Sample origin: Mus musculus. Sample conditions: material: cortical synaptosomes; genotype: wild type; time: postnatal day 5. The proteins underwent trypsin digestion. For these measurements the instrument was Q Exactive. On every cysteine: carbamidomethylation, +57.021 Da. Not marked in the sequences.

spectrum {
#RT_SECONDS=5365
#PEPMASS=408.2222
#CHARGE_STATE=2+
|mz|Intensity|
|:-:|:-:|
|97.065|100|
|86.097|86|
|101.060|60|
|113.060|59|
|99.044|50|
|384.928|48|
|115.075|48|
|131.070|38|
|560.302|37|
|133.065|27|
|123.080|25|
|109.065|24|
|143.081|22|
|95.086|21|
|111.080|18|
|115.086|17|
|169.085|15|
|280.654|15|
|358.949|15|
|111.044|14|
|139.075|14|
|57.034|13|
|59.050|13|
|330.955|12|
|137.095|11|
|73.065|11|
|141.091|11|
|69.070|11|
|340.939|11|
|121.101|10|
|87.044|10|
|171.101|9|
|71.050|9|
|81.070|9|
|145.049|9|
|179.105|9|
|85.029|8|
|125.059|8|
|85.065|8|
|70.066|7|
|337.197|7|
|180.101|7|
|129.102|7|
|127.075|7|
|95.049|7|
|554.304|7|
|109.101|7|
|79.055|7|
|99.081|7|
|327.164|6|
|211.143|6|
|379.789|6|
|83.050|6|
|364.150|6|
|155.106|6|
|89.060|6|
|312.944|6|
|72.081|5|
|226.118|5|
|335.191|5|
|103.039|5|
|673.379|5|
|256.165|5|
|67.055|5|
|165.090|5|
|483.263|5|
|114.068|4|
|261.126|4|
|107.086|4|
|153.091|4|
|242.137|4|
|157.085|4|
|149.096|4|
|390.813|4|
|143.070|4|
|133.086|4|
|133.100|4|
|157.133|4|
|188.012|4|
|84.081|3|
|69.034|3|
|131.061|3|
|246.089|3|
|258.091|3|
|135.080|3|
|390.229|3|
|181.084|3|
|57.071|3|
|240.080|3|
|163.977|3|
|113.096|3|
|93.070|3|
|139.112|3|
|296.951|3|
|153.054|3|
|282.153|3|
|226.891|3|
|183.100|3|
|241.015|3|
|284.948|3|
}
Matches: unassigned